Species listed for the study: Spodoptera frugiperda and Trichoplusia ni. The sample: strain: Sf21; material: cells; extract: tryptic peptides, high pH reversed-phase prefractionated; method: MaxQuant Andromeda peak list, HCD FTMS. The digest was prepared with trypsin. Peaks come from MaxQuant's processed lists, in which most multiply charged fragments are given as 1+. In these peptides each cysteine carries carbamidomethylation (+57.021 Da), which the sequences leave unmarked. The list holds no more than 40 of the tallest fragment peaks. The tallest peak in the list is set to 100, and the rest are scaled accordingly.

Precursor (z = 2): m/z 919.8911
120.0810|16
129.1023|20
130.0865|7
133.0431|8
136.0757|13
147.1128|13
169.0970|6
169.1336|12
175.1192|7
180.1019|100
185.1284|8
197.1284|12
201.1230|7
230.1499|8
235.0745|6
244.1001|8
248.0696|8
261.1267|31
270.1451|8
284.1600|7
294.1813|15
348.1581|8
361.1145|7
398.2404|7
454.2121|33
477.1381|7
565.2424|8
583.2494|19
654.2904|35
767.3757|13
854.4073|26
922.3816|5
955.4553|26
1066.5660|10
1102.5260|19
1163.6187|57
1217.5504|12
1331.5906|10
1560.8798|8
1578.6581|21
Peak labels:
- F immonium, 120.0810
- y(1)-H2O, 129.1023
- y(1)-NH3, 130.0865
- C(cam) immonium, 133.0431
- y(1), 147.1128
- int. LA, 185.1284
- b(2)-CH4SO, 197.1284
- int. SL, 201.1230
- int. M[Oxidation]S, 235.0745
- int. SC, 248.0696
- b(2), 261.1267
- b(3)-CH4SO, 284.1600
- y(2), 294.1813
- b(3), 348.1581
- int. AEC, 361.1145
- y(3), 454.2121
- int. SCND, 477.1381
- y(4)-H2O, 565.2424
- y(4), 583.2494
- y(5), 654.2904
- y(6), 767.3757
- y(7), 854.4073
- y(8), 955.4553
- y(9), 1102.5260
- y(10), 1217.5504
- y(11), 1331.5906
- y(13), 1578.6581
Best hit: IM[Oxidation]SCNDFTSLAECFK (99%)
Modified residues: oxidation on M2 | Calculated monoisotopic mass: 1837.7685 Da | Precursor mass error: -0.5 ppm | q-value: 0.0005 | Precursor neutral mass: 1837.768 Da | Residues whose order the peaks leave open: I1-M2